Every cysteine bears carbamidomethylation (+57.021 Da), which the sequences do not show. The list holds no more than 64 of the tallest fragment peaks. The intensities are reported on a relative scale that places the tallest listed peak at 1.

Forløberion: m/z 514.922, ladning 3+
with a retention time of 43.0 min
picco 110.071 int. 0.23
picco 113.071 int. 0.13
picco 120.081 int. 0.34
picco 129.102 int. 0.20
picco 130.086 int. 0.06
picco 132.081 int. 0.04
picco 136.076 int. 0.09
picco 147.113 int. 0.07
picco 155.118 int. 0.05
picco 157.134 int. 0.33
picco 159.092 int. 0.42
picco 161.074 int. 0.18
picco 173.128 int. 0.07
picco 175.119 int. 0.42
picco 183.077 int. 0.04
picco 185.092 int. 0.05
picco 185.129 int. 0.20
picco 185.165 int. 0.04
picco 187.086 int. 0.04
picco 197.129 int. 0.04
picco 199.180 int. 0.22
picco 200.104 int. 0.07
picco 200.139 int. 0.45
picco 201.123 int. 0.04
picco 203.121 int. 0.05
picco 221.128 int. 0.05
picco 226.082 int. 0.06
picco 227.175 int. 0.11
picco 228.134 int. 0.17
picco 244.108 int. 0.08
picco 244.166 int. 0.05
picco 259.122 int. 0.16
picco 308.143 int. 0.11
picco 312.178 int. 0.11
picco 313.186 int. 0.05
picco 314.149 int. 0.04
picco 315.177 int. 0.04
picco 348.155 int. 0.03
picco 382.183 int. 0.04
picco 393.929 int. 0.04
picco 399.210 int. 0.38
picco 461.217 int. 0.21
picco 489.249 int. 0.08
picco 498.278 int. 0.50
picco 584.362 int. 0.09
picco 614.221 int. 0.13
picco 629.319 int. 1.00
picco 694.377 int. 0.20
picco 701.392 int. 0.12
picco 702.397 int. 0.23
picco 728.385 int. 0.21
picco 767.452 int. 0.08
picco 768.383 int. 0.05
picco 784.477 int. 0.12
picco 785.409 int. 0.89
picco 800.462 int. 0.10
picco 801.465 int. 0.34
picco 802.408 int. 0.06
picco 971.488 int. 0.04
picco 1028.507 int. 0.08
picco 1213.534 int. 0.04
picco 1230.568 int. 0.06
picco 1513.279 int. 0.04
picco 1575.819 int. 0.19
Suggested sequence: LAQDSGWGVMVSHR (prob. 0.99)
Modified residues: none
Elemental formula: C66H103N21O20S
Calculated mass: 1541.7409 Da
Share of listed intensity explained: 51%
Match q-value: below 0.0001
Measured neutral mass: 1541.744 Da
Residues whose order the peaks leave open: L1-A2, D4-S5
Marked peaks:
  110.071 Imm-H
  157.134 a2+
  159.092 Imm-W
  175.119 y1+
  185.129 b2+
  200.104 int AQ
  244.108 int GW
  312.178 y2+
  313.186 b3+
  382.183 y3-NH3+
  399.210 y3+
  498.278 y4+
  629.319 y5+
  728.385 y6+
  768.383 y7-NH3+
  785.409 y7+
  971.488 y8+
  1028.507 y9+
  1213.534 y11-NH3+
  1230.568 y11+

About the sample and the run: The origin of the sample is Schistosoma mansoni. Experimental condition: material: esophageal fragment; time: adult, 45 days after mouse infection. The peptides come from proteins digested with trypsin.